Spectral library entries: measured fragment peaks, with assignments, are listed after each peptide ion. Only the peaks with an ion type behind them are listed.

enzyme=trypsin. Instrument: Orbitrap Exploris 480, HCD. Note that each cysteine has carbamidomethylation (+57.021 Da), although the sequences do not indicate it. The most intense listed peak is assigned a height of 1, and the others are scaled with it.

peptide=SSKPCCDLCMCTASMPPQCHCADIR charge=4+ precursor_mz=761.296
[
104.053,0.24 [immonium M]
110.071,0.06 [immonium H]
133.043,0.30 [immonium C(cam)]
175.119,0.06 [y1]
288.203,0.46 [y2]
533.146,0.06 [internal PCCD]
578.753,0.10 [y9^2+]
627.279,1.00 [y10^2+]
692.802,0.10 [y11^2+]
736.316,0.13 [y12^2+]
771.835,0.13 [y13^2+]
822.360,0.13 [y14^2+]
902.375,0.09 [y15^2+]
931.389,0.04 [y7]
948.393,0.06 [b8]
1108.423,0.05 [b9]
1156.499,0.11 [y9]
1253.553,0.21 [y10]
]
Estimated confidence: 90%